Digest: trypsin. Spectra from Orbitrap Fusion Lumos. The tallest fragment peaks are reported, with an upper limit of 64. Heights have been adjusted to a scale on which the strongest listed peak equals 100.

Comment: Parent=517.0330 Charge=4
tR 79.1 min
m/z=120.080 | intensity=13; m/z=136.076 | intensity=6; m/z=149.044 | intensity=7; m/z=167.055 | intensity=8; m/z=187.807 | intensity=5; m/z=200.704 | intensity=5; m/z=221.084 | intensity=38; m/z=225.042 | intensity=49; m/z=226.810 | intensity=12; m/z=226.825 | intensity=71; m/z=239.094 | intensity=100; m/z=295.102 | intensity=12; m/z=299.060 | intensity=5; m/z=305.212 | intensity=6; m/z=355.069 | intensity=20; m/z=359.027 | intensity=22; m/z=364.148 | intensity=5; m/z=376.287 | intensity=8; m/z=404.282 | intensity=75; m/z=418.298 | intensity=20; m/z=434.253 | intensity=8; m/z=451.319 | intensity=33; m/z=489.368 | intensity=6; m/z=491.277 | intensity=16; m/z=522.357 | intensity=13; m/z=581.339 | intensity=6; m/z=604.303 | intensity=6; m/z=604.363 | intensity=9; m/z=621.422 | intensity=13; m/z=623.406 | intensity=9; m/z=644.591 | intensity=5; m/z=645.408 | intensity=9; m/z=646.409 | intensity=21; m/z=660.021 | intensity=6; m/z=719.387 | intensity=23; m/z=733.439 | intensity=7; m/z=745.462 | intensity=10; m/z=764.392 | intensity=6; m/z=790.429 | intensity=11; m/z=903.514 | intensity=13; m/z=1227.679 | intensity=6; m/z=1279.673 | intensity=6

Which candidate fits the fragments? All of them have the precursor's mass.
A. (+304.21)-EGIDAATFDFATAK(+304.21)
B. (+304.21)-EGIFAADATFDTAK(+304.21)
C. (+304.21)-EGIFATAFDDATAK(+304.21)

A ((+304.21)-EGIDAATFDFATAK(+304.21)).

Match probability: 99%
Peak identities: 451.319 y1; 522.357 y2; 623.406 y3; 434.253 b1; 491.277 b2; 604.363 b3; 719.387 b4; 790.429 b5; 120.080 imm(F); 305.212 intact tag